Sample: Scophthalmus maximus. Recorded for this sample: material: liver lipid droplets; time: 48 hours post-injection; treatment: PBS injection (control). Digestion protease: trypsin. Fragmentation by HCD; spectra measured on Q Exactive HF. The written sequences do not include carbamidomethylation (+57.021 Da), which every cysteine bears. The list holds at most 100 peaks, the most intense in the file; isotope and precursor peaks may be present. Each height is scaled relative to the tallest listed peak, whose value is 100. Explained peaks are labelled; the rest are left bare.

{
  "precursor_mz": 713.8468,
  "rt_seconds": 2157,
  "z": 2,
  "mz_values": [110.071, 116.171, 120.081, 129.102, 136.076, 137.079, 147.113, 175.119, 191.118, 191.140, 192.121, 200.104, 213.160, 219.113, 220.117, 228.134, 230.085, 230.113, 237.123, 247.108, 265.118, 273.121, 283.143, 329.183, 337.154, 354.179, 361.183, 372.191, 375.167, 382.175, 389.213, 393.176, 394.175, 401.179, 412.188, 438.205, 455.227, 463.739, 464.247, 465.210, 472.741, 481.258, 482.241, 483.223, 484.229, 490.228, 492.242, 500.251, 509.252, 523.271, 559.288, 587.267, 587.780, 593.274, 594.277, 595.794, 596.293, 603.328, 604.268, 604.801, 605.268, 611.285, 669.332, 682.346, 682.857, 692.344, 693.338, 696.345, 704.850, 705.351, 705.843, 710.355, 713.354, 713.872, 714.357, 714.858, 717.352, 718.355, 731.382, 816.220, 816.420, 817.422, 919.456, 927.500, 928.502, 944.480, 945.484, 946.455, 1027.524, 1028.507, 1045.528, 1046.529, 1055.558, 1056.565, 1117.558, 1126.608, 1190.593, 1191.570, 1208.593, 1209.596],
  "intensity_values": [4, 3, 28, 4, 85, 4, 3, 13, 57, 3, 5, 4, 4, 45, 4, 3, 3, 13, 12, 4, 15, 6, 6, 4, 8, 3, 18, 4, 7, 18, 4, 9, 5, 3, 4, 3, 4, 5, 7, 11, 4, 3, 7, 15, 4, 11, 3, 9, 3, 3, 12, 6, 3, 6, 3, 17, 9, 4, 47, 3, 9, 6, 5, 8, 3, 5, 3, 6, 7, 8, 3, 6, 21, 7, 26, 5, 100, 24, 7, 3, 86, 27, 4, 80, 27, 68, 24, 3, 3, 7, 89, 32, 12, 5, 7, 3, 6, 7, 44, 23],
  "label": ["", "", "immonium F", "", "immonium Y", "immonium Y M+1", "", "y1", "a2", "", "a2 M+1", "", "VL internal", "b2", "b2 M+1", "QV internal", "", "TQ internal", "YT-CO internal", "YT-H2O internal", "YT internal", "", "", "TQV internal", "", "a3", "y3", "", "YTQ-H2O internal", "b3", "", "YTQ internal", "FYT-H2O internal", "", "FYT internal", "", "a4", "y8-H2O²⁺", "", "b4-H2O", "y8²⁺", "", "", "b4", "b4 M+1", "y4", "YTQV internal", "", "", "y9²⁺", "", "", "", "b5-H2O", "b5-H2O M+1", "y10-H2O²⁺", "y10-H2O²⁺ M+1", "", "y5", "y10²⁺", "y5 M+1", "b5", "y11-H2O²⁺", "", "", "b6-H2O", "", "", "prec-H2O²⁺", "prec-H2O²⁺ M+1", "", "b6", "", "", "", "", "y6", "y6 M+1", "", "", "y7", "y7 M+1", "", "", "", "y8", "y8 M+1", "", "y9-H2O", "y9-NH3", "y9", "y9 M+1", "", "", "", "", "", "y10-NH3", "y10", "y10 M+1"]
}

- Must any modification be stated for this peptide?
  No modification to report.

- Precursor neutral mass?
  Neutral mass = 2 × (m/z − 1.00728) = 1425.679 Da.

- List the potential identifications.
  AFYTQVLNEGER
Confidence: very likely, 90%
Next best: n/a

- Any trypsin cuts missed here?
  None present.

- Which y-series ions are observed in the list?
  y1, y3, y4, y5, y6, y7, y8, y9 and y10.

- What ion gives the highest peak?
  Assignment for m/z 717.352: y6, i.e. the last 6 residues (LNEGER), charge 1+.

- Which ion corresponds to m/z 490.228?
  m/z 490.228 is y4: the last 4 residues (EGER), charge 1+.